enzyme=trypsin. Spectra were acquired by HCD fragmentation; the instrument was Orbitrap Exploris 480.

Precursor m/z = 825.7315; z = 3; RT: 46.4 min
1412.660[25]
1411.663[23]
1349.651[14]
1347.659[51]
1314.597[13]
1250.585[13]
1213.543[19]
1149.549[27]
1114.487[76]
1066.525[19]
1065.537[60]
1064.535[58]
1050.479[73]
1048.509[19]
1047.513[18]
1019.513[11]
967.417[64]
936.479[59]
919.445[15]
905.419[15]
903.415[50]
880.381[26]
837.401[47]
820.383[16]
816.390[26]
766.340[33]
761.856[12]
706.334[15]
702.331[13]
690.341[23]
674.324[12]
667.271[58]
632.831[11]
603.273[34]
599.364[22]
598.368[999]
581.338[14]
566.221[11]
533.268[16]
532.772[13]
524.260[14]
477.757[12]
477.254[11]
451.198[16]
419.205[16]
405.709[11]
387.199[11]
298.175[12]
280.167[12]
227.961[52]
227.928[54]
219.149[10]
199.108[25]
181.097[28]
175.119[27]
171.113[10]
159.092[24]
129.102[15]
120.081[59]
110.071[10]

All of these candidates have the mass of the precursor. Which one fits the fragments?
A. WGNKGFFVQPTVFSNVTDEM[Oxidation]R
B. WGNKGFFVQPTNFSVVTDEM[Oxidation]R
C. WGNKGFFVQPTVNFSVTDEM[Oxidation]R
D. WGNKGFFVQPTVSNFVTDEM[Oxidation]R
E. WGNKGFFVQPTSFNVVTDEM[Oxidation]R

Answer A: WGNKGFFVQPTVFSNVTDEM[Oxidation]R.

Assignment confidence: confident, 99%
Assignments:
y(9)	1114.487
y(8)	967.417
b(9) M+1	1065.537
imm. F	120.081
b(8)	936.479
b(9)	1064.535
y(5)	667.271
y(12)-CH4SO	1347.659
y(8)-CH4SO	903.415
b(7)	837.401
y(5)-CH4SO	603.273
y(6)	766.340
y(1)	175.119
y(10)-CH4SO	1149.549
y(7)-CH4SO	816.390
y(7)	880.381
y(12) M+1	1412.660
imm. W	159.092
y(12)	1411.663
b(6)	690.341
b(9)-NH3 M+1	1048.509
y(10)	1213.543
b(9)-NH3	1047.513
b(7)^2+	419.205
y(3)	451.198
b(7)-NH3	820.383
y(12)^2+	706.334
b(8)-NH3	919.445
b(9)-NH3^2+	524.260
b(9)^2+	532.772
y(11)	1314.597
internal PTV	298.175
y(13)-NH3^2+	761.856
internal PTV-H2O	280.167
y(3)-CH4SO	387.199
y(4)	566.221